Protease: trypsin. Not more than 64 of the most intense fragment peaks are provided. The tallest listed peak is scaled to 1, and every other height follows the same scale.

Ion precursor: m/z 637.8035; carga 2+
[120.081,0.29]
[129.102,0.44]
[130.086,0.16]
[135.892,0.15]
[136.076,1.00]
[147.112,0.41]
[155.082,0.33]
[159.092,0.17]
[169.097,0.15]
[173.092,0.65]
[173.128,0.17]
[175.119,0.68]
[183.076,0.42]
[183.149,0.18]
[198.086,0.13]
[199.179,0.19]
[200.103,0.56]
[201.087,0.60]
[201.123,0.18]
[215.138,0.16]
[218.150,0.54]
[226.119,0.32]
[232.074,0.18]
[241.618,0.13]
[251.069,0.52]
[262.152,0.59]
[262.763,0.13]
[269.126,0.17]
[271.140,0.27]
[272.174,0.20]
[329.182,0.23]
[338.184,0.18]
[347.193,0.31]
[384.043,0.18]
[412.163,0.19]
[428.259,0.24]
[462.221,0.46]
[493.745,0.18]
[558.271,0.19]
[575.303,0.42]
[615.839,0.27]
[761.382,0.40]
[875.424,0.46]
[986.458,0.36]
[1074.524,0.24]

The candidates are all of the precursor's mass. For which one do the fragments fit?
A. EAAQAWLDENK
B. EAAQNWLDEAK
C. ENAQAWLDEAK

B, that is, EAAQNWLDEAK. Count of matched b and y ions: 4 for A, 9 for B and 6 for C.

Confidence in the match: 0.99
Assignments: 147.11 = y1, 218.15 = y2, 347.19 = y3, 462.22 = y4, 575.30 = y5, 761.38 = y6, 875.42 = y7, 1074.52 = y9, 201.09 = b2, 129.10 = y1-H2O, 130.09 = y1-NH3, 201.12 = y2-NH3, 329.18 = y3-H2O, 986.46 = y8-NH3, 183.08 = b2-H2O, 173.09 = a2, 200.10 = internal AQ, 271.14 = internal AAQ, 159.09 = Imm-W